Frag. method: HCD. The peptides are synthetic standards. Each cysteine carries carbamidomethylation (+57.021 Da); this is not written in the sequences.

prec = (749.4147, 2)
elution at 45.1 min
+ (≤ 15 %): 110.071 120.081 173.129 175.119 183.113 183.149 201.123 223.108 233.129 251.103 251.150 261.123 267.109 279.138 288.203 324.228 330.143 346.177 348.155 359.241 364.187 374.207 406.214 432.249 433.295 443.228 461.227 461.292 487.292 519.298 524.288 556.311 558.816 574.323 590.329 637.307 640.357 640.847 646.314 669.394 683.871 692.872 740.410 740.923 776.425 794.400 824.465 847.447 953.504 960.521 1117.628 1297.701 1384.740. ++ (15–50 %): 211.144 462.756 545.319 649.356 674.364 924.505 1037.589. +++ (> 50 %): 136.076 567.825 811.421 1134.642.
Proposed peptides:
#1 ISYPLLHEWALR (99%)
Mass error: +0.6 ppm | Order taken from the database: none
Annotated peaks: [(567.825, "y9 2+"), (1134.642, "y9"), (811.421, "y6"), (136.076, "imm(Y)"), (924.505, "y7"), (649.356, "y10 2+"), (674.364, "y5"), (211.144, "internal PL"), (1037.589, "y8"), (545.319, "y4"), (462.756, "y7 2+"), (183.149, "internal PL-CO"), (175.119, "y1"), (406.214, "y6 2+"), (201.123, "b2"), (346.177, "b3-H2O"), (324.228, "internal PLL"), (692.872, "y11 2+"), (519.298, "y8 2+"), (1297.701, "y10"), (173.129, "a2"), (223.108, "internal SY-CO"), (443.228, "b4-H2O"), (359.241, "y3"), (1384.740, "y11"), (374.207, "internal YPL"), (590.329, "internal PLLHE"), (261.123, "internal YP"), (556.311, "b5-H2O"), (558.816, "y9-H2O 2+"), (348.155, "internal SYP"), (233.129, "internal YP-CO"), (740.410, "p-H2O 2+"), (183.113, "b2-H2O"), (288.203, "y2"), (640.847, "y10-NH3 2+"), (110.071, "imm(H)"), (574.323, "b5"), (330.143, "internal SYP-H2O"), (267.109, "internal HE"), (251.103, "internal SY"), (640.357, "y10-H2O 2+"), (487.292, "internal YPLL"), (794.400, "y6-NH3"), (251.150, "internal LH"), (824.465, "b7"), (669.394, "b6-H2O"), (683.871, "y11-H2O 2+"), (953.504, "b8"), (364.187, "b3")]